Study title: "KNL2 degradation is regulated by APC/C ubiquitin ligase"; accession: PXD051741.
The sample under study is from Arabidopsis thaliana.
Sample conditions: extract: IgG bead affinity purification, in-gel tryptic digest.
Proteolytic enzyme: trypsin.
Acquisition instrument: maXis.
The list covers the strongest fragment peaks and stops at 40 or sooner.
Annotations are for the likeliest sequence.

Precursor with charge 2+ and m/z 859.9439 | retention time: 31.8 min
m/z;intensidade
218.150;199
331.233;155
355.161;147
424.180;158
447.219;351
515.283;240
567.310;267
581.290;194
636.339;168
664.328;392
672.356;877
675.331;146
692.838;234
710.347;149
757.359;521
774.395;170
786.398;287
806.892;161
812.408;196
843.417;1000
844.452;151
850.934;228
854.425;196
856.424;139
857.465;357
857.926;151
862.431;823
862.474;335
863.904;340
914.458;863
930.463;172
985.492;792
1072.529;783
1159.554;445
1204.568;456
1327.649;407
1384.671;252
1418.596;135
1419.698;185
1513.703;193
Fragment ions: 447.22 -> y5, 675.33 -> y7, 774.40 -> y8, 1204.57 -> y12, 1419.70 -> y14, 710.35 -> y14++, 1072.53 -> y11-NH3, 850.93 -> precursor-H2O++
Peptide call: VTVSKDDTVVLDGAGDK
Reliability: 90%
Elemental formula: C72H123N19O29
Monoisotopic mass: 1717.8734 Da
Precursor error: -0.1 ppm
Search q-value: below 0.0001
Residues whose order the peaks leave open: V1-V3, S4-K5, D6-V9, L11-D12, G13-K17